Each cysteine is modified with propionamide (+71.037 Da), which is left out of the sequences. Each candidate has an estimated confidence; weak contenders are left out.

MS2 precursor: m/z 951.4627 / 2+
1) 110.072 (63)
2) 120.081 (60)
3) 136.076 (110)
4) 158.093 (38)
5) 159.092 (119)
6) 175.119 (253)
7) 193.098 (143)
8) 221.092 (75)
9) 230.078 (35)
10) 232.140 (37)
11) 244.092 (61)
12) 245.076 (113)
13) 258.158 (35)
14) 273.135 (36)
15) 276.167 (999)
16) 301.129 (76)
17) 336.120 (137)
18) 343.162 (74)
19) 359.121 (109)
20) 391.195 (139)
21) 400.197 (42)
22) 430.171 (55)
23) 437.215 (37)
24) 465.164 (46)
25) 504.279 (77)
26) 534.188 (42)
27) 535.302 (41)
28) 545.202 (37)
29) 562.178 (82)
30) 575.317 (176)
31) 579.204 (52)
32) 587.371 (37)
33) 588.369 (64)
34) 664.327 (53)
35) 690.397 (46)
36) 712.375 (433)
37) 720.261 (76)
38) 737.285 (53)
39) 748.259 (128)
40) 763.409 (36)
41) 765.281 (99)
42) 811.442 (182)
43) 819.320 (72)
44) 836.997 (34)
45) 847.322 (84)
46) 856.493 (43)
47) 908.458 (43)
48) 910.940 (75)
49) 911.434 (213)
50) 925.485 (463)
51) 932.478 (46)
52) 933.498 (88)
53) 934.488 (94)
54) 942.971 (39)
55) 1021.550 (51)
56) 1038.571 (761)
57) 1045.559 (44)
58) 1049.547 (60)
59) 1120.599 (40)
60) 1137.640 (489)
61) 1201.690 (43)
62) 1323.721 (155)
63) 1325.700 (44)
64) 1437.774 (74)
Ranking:
#1 GYN(+0.98)ENWVINVHAIDTR | 0.99
Elemental formula: C84H124N24O27 | Theoretical neutral mass: 1900.9068 Da | Error: +2.1 ppm | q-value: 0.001 | Observed mass: 1900.911 Da
Fragment assignments: 175.119 [y(1)+], 276.167 [y(2)+], 391.195 [y(3)+], 504.279 [y(4)+], 575.317 [y(5)+], 712.375 [y(6)+], 811.442 [y(7)+], 925.485 [y(8)+], 1038.571 [y(9)+], 1137.640 [y(10)+], 1323.721 [y(11)+], 1437.774 [y(12)+], 221.092 [b(2)+], 336.120 [b(3)+], 465.164 [b(4)+], 579.204 [b(5)+], 765.281 [b(6)+], 158.093 [y(1)-NH3+], 258.158 [y(2)-H2O+], 908.458 [y(8)-NH3+], 1021.550 [y(9)-NH3+], 562.178 [b(5)-NH3+], 748.259 [b(6)-NH3+], 847.322 [b(7)-NH3+], 193.098 [a(2)+], 737.285 [a(6)+], 244.092 [internal EN], 245.076 [internal N(+0.98)E], 273.135 [internal NW-CO], 301.129 [internal NW], 359.121 [internal N(+0.98)EN], 400.197 [internal NWV], 430.171 [internal ENW], 437.215 [internal HAID], 545.202 [internal N(+0.98)ENW], 110.072 [immonium H], 136.076 [immonium Y], 159.092 [immonium W]

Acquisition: Proteins were digested with trypsin. Acquired on Q Exactive.